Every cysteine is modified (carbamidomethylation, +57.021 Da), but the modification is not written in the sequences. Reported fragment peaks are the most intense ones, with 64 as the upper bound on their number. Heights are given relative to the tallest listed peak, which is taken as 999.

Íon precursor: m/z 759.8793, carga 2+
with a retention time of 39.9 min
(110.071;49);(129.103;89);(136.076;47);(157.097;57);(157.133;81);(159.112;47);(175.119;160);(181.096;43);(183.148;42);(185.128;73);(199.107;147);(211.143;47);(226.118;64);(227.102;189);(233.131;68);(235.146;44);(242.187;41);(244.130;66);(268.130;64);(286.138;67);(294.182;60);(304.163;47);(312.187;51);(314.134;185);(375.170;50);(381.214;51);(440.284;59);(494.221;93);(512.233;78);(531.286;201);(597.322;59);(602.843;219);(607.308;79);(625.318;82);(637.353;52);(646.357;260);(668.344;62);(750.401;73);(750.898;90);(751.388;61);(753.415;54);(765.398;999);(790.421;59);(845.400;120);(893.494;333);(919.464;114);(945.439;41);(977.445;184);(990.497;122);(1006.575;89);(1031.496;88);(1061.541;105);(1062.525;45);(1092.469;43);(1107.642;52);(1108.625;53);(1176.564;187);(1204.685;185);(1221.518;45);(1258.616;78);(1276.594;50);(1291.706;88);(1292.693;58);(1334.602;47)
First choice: GVSVDAAECTALGLR (prob. 0.99)
Elemental formula: C62H107N19O23S
Theoretical neutral mass: 1517.7508 Da
Precursor mass error: -4.4 ppm
Intensity explained: 17%
Cleavages seen: 8 of 14
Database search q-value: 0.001
From protein: Mitochondrial amidoxime reducing component 2 (MTARC2, Q1LZH1)
Observed mass: 1517.744 Da
Order not shown by the fragments: G1-V2, C9-L14
Ions assigned:
a2: 129.103
b2: 157.097
y1: 175.119
b3-H2O: 226.118
b3: 244.130
y7: 790.421
y8: 919.464
y9: 990.497
y10: 1061.541
y11: 1176.564
y12-NH3: 1258.616

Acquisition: Organism of origin: Bos taurus. Conditions of this sample: strain: Holstein; material: rumen epithelium. Protein digestion was performed with trypsin. Spectra were recorded on Q Exactive HF using HCD fragmentation.